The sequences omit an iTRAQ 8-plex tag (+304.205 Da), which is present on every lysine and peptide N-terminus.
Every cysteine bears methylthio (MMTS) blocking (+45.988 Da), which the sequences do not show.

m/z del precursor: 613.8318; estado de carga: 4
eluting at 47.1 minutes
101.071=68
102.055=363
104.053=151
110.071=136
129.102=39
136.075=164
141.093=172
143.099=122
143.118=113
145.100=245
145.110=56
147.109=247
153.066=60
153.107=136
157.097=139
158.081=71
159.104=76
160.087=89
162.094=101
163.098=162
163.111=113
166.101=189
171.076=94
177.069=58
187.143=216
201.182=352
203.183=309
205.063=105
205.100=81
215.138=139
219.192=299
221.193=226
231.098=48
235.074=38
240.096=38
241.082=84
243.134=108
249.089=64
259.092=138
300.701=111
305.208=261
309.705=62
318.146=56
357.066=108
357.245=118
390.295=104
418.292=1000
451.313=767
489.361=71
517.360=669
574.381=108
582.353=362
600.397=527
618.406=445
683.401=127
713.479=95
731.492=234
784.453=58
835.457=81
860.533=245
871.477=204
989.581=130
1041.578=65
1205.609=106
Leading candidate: LVTLEETSSM[Oxidation]GISTTMK
Match confidence: possible
Other possibilities: LVTLEESSTM[Oxidation]GISTTMK [possible]
More than one peptide fits the precursor and some of the fragments.
Assignments, taking the likeliest candidate: 451.313: y1+; 582.353: y2+; 683.401: y3+; 784.453: y4+; 871.477: y5+; 1041.578: y7+; 418.292: b1+; 517.360: b2+; 618.406: b3+; 731.492: b4+; 860.533: b5+; 989.581: b6+; 600.397: b3-H2O+; 713.479: b4-H2O+; 390.295: a1+; 489.361: a2+; 177.069: int. M[Oxidation]G-CO; 187.143: int. TL-CO; 205.063: int. M[Oxidation]G; 215.138: int. TL; 235.074: int. SM[Oxidation]; 241.082: int. EE-H2O; 259.092: int. EE; 318.146: int. M[Oxidation]GI; 102.055: imm. E; 104.053: imm. M; 305.208: tag ion

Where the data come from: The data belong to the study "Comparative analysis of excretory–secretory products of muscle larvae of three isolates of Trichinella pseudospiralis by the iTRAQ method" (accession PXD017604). The sample was taken from Trichinella pseudospiralis. Sample conditions: material: excretory-secretory products of muscle larvae; time: muscle larva stage; isolates mixed: USA, Australia, Russia (2 channels each). Protease for the digest: trypsin. The measurements were made on Q Exactive.